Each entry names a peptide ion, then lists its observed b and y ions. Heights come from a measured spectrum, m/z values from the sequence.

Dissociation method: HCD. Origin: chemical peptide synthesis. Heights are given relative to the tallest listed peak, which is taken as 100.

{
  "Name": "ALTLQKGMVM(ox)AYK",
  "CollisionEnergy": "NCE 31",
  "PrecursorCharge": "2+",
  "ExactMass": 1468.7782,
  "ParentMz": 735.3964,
  "msms": {"147.113": [41, "y1"], "185.128": [59, "b2"], "286.176": [96, "b3"], "310.176": [39, "y2"], "381.213": [13, "y3"], "399.260": [19, "b4"], "472.241": [5, "y8 2+"], "527.319": [7, "b5"], "528.249": [25, "y4"], "536.270": [14, "y9 2+"], "545.293": [11, "b10 2+"], "580.812": [5, "b11 2+"], "592.812": [24, "y10 2+"], "627.317": [15, "y5"], "643.336": [64, "y11 2+"], "655.414": [4, "b6"], "699.878": [11, "y12 2+"], "712.435": [8, "b7"], "758.358": [9, "y6"], "815.379": [100, "y7"], "843.476": [11, "b8"], "942.544": [12, "b9"], "943.474": [68, "y8"], "1071.533": [34, "y9"], "1089.579": [6, "b10"], "1160.617": [14, "b11"], "1184.617": [14, "y10"], "1285.664": [13, "y11"], "1323.680": [6, "b12"]}
}

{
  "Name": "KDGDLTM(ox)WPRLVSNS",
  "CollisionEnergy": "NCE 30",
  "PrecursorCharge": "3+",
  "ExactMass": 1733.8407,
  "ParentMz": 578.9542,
  "msms": {"106.050": [62, "y1"], "220.093": [18, "y2"], "244.129": [13, "b2"], "301.151": [4, "b3"], "307.125": [5, "y3"], "389.176": [7, "b7 2+"], "406.193": [4, "y4"], "479.759": [5, "y8 2+"], "529.262": [18, "b5"], "608.793": [27, "b10 2+"], "630.309": [16, "b6"], "665.335": [53, "b11 2+"], "675.378": [15, "y6"], "714.869": [100, "b12 2+"], "758.385": [60, "b13 2+"], "772.431": [24, "y7"], "777.345": [47, "b7"], "815.406": [71, "b14 2+"], "958.510": [5, "y8"], "963.424": [9, "b8"]}
}

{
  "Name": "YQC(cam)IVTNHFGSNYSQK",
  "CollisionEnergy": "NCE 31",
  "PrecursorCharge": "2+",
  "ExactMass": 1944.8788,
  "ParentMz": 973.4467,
  "msms": {"292.129": [84, "b2"], "362.203": [29, "y3"], "452.160": [100, "b3"], "565.244": [19, "b4"], "639.310": [15, "y5"], "691.328": [13, "y12 2+"], "783.363": [40, "y7"], "827.886": [35, "y14 2+"], "930.432": [56, "y8"], "1067.490": [43, "y9"], "1181.533": [33, "y10"], "1282.581": [70, "y11"], "1381.650": [48, "y12"], "1494.734": [21, "y13"], "1654.764": [30, "y14"]}
}

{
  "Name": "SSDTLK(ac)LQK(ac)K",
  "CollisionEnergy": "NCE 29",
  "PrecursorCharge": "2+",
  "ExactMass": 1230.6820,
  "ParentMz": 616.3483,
  "msms": {"147.113": [76, "y1"], "317.218": [83, "y2"], "391.146": [13, "b4"], "445.277": [50, "y3"], "504.230": [8, "b5"], "543.295": [10, "b9 2+"], "558.361": [100, "y4"], "728.466": [62, "y5"], "787.420": [12, "b7"], "841.551": [26, "y6"], "915.478": [13, "b8"], "942.598": [13, "y7"], "1057.625": [13, "y8"]}
}

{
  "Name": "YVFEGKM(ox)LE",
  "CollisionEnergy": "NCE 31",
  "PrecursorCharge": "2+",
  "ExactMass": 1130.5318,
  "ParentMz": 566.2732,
  "msms": {"148.060": [14, "y1"], "263.139": [67, "b2"], "297.152": [5, "y5 2+"], "408.180": [12, "y3"], "410.207": [7, "b3"], "435.207": [10, "y7 2+"], "536.275": [7, "y4"], "539.250": [2, "b4"], "593.296": [52, "y5"], "722.339": [55, "y6"], "724.366": [5, "b6"], "869.407": [100, "y7"], "871.402": [5, "b7"], "968.476": [10, "y8"]}
}